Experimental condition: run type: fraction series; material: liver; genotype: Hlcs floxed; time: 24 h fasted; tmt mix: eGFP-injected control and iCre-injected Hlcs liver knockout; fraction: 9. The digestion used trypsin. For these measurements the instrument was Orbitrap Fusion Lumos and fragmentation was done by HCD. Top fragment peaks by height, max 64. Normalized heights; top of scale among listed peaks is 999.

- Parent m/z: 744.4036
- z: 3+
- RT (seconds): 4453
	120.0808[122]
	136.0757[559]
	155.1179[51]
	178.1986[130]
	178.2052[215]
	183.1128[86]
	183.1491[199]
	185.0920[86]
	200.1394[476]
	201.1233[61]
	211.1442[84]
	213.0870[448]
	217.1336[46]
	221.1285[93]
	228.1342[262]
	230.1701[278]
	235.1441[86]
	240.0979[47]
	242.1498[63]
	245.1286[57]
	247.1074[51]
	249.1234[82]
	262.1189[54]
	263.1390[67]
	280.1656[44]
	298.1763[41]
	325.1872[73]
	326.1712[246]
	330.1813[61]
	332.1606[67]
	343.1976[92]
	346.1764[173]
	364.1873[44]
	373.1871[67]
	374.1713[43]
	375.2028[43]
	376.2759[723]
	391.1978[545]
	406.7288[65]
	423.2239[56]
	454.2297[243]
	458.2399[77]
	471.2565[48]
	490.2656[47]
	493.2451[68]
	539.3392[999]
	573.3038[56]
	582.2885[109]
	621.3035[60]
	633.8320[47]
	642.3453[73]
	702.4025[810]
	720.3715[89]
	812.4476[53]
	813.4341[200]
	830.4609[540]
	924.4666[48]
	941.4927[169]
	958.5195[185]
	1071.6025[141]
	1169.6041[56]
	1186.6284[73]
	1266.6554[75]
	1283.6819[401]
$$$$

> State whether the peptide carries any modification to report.
Yes, the following: a TMT 6/10/11-plex tag on K16.

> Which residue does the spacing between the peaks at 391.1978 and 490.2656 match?
Observed difference: 99.0678. Matching residue: valine (V). Residue mass: 99.0684.

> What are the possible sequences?
NLYVTFPIPDLQQYYK[TMT6plex] (confident)

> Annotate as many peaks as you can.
[(120.0808, "immonium F"), (136.0757, "immonium Y"), (183.1128, "internal-VT-H2O"), (183.1491, "internal-PI-CO"), (185.0920, "internal-PD-CO"), (200.1394, "a2"), (201.1233, "internal-VT"), (211.1442, "internal-PI"), (213.0870, "internal-PD"), (217.1336, "internal-FP-CO"), (221.1285, "internal-TF-CO"), (228.1342, "b2"), (230.1701, "intact tag"), (235.1441, "internal-YV-CO"), (242.1498, "internal-LQ"), (245.1286, "internal-FP"), (249.1234, "internal-TF"), (263.1390, "internal-YV"), (326.1712, "internal-IPD"), (346.1764, "internal-TFP"), (364.1873, "internal-YVT"), (373.1871, "b3-H2O"), (374.1713, "b3-NH3"), (376.2759, "y1"), (391.1978, "b3"), (423.2239, "internal-PIPD"), (454.2297, "internal-PDLQ"), (490.2656, "b4"), (539.3392, "y2"), (573.3038, "b5-H2O"), (582.2885, "internal-PDLQQ"), (633.8320, "y8-NH3 2+"), (642.3453, "y8 2+"), (702.4025, "y3"), (720.3715, "b6-H2O"), (812.4476, "y4-H2O"), (813.4341, "y4-NH3"), (830.4609, "y4"), (941.4927, "y5-NH3"), (958.5195, "y5"), (1071.6025, "y6"), (1169.6041, "y7-NH3"), (1186.6284, "y7"), (1266.6554, "y8-NH3"), (1283.6819, "y8")]

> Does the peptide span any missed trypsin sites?
None.